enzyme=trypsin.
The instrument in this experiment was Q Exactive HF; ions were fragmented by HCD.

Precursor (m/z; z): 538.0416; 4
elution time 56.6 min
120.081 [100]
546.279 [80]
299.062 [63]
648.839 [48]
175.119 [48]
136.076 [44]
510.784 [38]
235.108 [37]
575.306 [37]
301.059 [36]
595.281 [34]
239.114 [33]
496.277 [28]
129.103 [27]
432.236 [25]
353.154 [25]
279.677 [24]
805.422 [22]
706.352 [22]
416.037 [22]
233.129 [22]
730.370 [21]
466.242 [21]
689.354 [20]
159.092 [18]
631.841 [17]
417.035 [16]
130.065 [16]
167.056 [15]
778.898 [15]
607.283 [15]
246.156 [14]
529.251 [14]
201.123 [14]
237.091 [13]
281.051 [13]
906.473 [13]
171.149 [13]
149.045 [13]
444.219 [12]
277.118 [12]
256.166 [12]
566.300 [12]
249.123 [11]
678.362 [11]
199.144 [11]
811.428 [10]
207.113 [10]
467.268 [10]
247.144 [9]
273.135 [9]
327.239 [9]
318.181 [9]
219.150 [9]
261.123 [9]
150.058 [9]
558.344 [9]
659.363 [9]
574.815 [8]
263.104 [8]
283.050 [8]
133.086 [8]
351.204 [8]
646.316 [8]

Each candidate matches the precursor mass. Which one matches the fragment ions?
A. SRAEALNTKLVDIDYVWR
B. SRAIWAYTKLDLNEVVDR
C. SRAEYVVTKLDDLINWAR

C = SRAEYVVTKLDDLINWAR. Matched ions (b and y): 2 for A, 1 for B and 12 for C.

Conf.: near certain, 99%
Matched peaks: y(1) 175.119, y(2) 246.156, y(3) 432.236, y(4) 546.279, y(5) 659.363, b(4) 444.219, b(5) 607.283, b(6) 706.352, b(7) 805.422, b(8) 906.473, b(11)++ 631.841, b(12)++ 689.354, y(4)-NH3 529.251, a(6) 678.362, imm(Y) 136.076, imm(W) 159.092